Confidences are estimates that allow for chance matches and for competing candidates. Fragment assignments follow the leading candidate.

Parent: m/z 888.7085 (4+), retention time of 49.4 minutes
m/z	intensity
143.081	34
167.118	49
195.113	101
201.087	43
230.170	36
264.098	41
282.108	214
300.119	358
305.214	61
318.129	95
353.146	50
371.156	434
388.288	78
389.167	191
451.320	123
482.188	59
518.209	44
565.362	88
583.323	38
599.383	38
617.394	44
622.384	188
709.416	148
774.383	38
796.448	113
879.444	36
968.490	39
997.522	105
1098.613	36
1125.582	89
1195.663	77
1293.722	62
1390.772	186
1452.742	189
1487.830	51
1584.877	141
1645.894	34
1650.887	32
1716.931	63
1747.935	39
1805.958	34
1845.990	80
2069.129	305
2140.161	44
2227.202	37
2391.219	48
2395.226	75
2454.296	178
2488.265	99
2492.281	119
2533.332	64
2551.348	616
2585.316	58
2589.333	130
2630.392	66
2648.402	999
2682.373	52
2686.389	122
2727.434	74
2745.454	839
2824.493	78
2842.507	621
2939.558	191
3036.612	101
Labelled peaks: y1 451.320; y2 565.362; y3 622.384; y4 709.416; y5 796.448; y8 997.522; y10 1125.582; b3 318.129; b4 389.167; b5 518.209; b3-18 300.119; b4-18 371.156; internal PPPPPP 583.323; internal PSK(tmtpro)-18 599.383; internal PSK(tmtpro) 617.394; cleaved tag 305.214
Assignment: (ac)-SSTAEPPPPPPPESAPSK(tmtpro)PSAAGAGGSSSGNK(tmtpro)
Confidence: 90%
Modifications: acetylation on the N-terminus, a TMTpro tag on K18 and a TMTpro tag on K32
Theoretical neutral mass: 3550.8037 Da
Precursor error: +0.3 ppm
Matched intensity: 24%
Source protein: SWI/SNF related, matrix associated, actin dependent regulator of chromatin, subfamily a, member 5 (Smarca5, A0A8I5ZQQ5)
Species: Rattus norvegicus
Neutral mass: 3550.805 Da

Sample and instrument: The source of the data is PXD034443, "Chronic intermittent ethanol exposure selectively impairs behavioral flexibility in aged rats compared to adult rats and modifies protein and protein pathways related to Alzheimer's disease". Organism: Rattus norvegicus. Recorded for this sample: material: hippocampus; time: young adult (8 weeks old at start); tmt mix: ethanol gavage and water gavage rats; fraction: 17. Digested with trypsin. Source instrument: Q Exactive HF.